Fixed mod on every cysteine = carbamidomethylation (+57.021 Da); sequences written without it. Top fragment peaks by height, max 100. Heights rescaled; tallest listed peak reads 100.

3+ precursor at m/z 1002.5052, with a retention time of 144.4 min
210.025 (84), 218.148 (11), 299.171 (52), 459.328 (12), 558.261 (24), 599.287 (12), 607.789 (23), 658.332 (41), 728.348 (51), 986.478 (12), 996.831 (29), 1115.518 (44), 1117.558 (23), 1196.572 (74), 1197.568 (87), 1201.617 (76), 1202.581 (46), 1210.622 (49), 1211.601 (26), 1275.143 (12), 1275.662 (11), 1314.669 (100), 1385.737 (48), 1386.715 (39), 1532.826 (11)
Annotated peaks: b11-NH3+ (1197.57), y10+ (1201.62), b11-H2O+ (1196.57), int ALN (299.17), b14-H2O++ (728.35), y22++ (1210.62), y12+ (1385.74), b10+ (1115.52), b12++ (658.33), precursor-NH3+++ (996.83), b10++ (558.26), b11++ (607.79), y20++ (1117.56), y4+ (459.33), b9+ (986.48), b11-NH3++ (599.29), y2+ (218.15), y13+ (1532.83)
Sequence: AEQEKSVDVEVTSAFALNQEQQDKLAK (probable)
Monoisotopic mass: 3004.4989 Da; Explained intensity: 68%; Residues the ladder does not order: A1-K5, S6-V7, D8-V9, S13-A14, A16-L17, N18-D23, K24-L25, A26-K27

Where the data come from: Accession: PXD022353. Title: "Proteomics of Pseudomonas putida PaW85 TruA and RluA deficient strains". The biological source of the sample is Pseudomonas putida KT2440. Cells grown in M9 glucose + casamino acids to mid-log (OD580 ~1.0); whole-cell proteome trypsin digested; label-free LC-MS/MS on Agilent 1200 nanoLC with LTQ Orbitrap XL; MaxQuant/Perseus quantification. Sample conditions: strain: PaW85 (KT2440 isogenic); material: whole cells; genotype: rluA deletion; medium: M9 glucose + casamino acids; time: mid-log phase. The protease used was trypsin. The measurements were made on LTQ Orbitrap XL.